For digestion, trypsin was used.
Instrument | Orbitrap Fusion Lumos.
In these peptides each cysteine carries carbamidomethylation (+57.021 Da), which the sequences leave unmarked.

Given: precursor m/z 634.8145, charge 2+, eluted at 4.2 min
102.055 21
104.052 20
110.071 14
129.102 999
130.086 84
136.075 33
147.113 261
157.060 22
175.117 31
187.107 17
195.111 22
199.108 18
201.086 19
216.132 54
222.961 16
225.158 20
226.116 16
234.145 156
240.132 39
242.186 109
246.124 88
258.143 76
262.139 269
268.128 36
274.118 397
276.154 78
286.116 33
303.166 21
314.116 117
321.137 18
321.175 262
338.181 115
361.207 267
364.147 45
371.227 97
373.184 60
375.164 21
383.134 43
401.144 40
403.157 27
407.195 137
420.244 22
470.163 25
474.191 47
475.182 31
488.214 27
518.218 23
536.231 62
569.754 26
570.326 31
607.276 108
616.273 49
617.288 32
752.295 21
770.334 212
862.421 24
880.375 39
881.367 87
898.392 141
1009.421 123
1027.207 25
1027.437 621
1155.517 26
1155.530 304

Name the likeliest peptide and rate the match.
LKEQYAEMEK
How sure: very strong
Other possibilities: none in contention

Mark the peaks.
y1 +K = 147.113, y2 +E = 276.154, y3 +M = 407.195, y4 +E = 536.231, y5 +A = 607.276, y6 +Y = 770.334, y7 +Q = 898.392, y8 +E = 1027.437, y9 +K = 1155.530, b2 +LK = 242.186, b3 +E = 371.227, b7 = 862.421, y1-H2O = 129.102, y1-NH3 = 130.086, y2-H2O = 258.143, y4-H2O = 518.218, y7-H2O = 880.375, y7-NH3 = 881.367, y8-H2O = 1009.421, y9-NH3++ = 569.754, b2-NH3 = 225.158, internal-AE = 201.086, internal-YAE = 364.147, immonium E = 102.055, immonium M = 104.052, immonium Y = 136.075